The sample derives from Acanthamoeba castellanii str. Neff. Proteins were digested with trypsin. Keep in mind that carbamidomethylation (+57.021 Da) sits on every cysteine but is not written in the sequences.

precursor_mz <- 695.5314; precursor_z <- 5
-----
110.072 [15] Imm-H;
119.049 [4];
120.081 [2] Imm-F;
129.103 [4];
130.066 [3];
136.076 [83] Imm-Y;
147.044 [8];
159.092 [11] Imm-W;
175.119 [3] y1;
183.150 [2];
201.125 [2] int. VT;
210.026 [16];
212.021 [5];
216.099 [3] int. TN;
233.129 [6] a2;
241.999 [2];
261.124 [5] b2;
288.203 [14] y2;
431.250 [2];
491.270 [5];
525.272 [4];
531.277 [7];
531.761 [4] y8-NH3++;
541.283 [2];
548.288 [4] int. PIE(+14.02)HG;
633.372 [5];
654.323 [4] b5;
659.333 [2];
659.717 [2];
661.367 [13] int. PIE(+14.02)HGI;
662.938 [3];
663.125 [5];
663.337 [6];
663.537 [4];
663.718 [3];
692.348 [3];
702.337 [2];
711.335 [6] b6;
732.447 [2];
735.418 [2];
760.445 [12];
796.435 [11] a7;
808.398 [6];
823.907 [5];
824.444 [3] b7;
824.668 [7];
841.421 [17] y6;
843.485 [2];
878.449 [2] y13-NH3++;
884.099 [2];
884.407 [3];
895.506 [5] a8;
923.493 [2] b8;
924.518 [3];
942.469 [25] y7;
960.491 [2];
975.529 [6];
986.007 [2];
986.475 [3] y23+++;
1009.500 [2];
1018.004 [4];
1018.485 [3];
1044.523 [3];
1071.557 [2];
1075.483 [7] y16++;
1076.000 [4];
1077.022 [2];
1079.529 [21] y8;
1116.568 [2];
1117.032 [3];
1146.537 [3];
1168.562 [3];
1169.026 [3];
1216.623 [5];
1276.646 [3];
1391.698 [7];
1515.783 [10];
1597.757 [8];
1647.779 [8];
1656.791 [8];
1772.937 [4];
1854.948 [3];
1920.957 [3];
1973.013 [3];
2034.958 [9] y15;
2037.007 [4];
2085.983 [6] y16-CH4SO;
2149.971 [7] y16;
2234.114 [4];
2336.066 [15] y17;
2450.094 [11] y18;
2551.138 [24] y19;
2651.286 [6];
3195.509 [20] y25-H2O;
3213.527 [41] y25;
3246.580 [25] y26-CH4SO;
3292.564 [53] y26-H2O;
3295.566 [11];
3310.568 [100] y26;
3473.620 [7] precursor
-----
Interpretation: YPIE(+14.02)HGIVTNWDDM(+15.99)EKIWHHTFYNELR
Estimated probability: 80%
Next best: -